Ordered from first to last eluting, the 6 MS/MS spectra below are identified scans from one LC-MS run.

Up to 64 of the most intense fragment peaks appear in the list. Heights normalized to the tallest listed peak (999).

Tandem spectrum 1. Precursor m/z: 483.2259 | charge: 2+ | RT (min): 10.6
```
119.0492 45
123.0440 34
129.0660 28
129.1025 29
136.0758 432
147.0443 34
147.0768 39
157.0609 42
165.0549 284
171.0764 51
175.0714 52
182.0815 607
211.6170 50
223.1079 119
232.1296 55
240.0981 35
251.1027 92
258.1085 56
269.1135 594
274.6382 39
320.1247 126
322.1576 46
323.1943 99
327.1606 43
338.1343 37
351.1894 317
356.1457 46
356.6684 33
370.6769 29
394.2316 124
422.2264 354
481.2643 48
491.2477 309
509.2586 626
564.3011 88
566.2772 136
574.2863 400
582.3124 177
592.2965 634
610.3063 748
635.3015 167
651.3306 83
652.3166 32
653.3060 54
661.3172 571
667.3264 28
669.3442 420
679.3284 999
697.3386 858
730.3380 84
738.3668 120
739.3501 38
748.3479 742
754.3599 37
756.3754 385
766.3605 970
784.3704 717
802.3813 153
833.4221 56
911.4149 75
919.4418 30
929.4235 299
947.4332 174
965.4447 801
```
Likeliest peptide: RGHASTSSY (confidence 99%)
Peaks accounted for: 182.0815 [y1], 269.1135 [y2], 356.1457 [y3], 351.1894 [b3], 422.2264 [b4], 211.6170 [b4(2+)], 509.2586 [b5], 610.3063 [b6], 697.3386 [b7], 784.3704 [b8], 251.1027 [y2-H2O], 338.1343 [y3-H2O], 491.2477 [b5-H2O], 592.2965 [b6-H2O], 679.3284 [b7-H2O], 766.3605 [b8-H2O], 323.1943 [a3], 394.2316 [a4], 481.2643 [a5], 582.3124 [a6], 669.3442 [a7], 756.3754 [a8], 965.4447 [precursor], 147.0768 [internal SS-CO], 157.0609 [internal SS-H2O], 175.0714 [internal SS], 136.0758 [imm Y]

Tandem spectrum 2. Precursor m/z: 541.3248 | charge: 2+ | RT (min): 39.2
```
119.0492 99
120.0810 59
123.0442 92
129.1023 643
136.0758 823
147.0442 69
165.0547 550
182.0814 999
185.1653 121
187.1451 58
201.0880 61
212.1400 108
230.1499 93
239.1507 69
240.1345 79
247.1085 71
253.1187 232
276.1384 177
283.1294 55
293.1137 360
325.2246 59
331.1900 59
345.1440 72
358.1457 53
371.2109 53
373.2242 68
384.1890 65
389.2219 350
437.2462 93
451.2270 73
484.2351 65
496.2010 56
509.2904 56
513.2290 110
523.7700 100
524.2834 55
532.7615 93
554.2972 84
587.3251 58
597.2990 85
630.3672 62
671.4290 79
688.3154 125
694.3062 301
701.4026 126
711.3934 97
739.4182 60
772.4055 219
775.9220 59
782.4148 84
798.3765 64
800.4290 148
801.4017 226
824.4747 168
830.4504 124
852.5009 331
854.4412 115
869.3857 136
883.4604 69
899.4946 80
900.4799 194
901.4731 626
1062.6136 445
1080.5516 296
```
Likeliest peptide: TKLGKPFKY (confidence 95%)
Peaks accounted for: 182.0814 [y1], 554.2972 [y4], 739.4182 [y6], 852.5009 [y7], 230.1499 [b2], 212.1400 [b2-H2O], 325.2246 [b3-H2O], 373.2242 [internal KPF], 120.0810 [imm F], 136.0758 [imm Y]
Probable second peptide in the scan: M(ox)KIPTGQEY [z=2] - 276.1384 [b2], 389.2219 [b3], 496.2010 [y4], 587.3251 [b5], 694.3062 [y6], 772.4055 [b7]

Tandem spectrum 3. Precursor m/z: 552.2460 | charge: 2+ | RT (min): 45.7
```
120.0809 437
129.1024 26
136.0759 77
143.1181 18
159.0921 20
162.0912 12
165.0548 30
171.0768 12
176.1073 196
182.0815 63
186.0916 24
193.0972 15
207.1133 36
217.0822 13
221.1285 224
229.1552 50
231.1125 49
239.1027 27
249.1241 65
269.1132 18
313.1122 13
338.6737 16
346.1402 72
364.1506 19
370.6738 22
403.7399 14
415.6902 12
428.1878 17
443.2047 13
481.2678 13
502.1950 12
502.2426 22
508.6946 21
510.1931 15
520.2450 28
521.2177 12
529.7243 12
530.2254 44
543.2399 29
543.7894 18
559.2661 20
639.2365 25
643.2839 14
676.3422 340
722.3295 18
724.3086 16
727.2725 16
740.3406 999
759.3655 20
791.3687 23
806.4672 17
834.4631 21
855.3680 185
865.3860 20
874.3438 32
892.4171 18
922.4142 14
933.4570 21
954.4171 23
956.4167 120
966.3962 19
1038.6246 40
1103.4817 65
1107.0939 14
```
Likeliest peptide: FTDPRTM(ox)GY (confidence 99%)
Peaks accounted for: 182.0815 [y1], 239.1027 [y2], 643.2839 [y5], 740.3406 [y6], 370.6738 [y6(2+)], 855.3680 [y7], 428.1878 [y7(2+)], 956.4167 [y8], 249.1241 [b2], 364.1506 [b3], 865.3860 [b7], 922.4142 [b8], 676.3422 [y6-CH4SO], 722.3295 [y6-H2O], 338.6737 [y6-CH4SO(2+)], 791.3687 [y7-CH4SO], 892.4171 [y8-CH4SO], 231.1125 [b2-H2O], 346.1402 [b3-H2O], 221.1285 [a2], 520.2450 [precursor-CH4SO(2+)], 543.2399 [precursor-H2O(2+)], 1103.4817 [precursor], 217.0822 [internal TD], 502.2426 [internal PRTM(ox)], 559.2661 [internal PRTM(ox)G], 120.0809 [imm F], 136.0759 [imm Y]

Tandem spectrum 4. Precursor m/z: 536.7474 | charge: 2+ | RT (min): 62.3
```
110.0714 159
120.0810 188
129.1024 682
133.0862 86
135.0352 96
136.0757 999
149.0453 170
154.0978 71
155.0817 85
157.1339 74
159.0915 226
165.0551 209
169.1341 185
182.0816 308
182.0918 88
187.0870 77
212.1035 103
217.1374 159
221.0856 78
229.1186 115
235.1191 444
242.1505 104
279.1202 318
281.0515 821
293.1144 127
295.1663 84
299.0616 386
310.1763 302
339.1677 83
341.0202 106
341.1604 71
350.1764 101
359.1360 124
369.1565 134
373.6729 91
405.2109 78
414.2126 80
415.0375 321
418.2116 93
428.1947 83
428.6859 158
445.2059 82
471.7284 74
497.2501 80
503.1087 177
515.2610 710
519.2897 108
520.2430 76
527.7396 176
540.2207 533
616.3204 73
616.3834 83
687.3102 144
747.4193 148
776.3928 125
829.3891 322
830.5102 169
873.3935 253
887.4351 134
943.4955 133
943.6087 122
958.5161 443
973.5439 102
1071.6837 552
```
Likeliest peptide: QAWGDPHYV (confidence 99%)
Peaks accounted for: 418.2116 [y3], 515.2610 [y4], 687.3102 [y6], 873.3935 [y7], 497.2501 [y4-H2O], 428.1947 [y7-H2O(2+)], 182.0918 [b2-H2O], 369.1565 [b3-NH3], 540.2207 [b5-H2O], 527.7396 [precursor-H2O(2+)], 359.1360 [internal WGD], 110.0714 [imm H], 136.0757 [imm Y], 159.0915 [imm W]

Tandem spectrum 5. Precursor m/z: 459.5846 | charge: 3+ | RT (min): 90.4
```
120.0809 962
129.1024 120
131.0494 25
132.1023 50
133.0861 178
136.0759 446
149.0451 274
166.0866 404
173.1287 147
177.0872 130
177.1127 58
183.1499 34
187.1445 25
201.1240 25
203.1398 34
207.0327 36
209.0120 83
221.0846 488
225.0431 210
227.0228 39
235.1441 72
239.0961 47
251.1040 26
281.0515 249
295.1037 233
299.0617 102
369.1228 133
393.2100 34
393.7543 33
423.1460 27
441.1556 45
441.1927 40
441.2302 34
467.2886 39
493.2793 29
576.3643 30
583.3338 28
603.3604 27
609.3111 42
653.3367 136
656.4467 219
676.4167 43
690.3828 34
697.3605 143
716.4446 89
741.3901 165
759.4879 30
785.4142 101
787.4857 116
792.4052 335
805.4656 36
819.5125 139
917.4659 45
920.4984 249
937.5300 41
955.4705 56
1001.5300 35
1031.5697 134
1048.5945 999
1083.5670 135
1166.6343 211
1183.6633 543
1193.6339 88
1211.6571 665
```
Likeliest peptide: KKYRPLFDYF (confidence 99%)
Peaks accounted for: 166.0866 [y1], 129.1024 [b2(2+)], 576.3643 [b4], 393.7543 [b6(2+)], 467.2886 [b7(2+)], 1048.5945 [b8], 1211.6571 [b9], 1031.5697 [b8-NH3], 1183.6633 [a9], 120.0809 [imm F], 136.0759 [imm Y]

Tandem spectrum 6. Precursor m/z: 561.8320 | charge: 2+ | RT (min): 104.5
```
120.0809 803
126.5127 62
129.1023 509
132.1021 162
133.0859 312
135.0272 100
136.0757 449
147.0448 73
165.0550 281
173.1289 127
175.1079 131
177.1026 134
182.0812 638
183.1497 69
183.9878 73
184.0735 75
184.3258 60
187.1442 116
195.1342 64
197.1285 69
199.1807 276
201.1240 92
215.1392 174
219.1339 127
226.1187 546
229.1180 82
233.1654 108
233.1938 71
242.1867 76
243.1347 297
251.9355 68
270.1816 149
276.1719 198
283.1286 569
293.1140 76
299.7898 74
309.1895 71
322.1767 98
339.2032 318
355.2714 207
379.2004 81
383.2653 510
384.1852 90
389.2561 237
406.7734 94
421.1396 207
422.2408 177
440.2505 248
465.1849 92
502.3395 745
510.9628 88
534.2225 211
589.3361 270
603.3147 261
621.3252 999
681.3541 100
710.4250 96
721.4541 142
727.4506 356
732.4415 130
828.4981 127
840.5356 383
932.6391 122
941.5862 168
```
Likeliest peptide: FKLLPQLTY (confidence 99%)
Peaks accounted for: 182.0812 [y1], 283.1286 [y2], 621.3252 [y5], 276.1719 [b2], 389.2561 [b3], 502.3395 [b4], 727.4506 [b6], 840.5356 [b7], 941.5862 [b8], 603.3147 [y5-H2O], 710.4250 [b6-NH3], 187.1442 [internal LT-CO], 197.1285 [internal LT-H2O], 215.1392 [internal LT], 226.1187 [internal PQ], 242.1867 [internal KL], 339.2032 [internal LPQ], 355.2714 [internal KLL], 440.2505 [internal PQLT], 120.0809 [imm F], 136.0757 [imm Y]

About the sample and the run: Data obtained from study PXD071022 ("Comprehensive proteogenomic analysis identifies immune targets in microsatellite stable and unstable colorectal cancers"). The sample was taken from Homo sapiens. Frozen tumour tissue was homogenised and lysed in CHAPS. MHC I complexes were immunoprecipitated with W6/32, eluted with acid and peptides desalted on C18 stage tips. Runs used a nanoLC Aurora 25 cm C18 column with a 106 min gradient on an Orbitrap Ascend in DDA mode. Prep note: protease digestion skipped. The spectra were recorded on Orbitrap Ascend.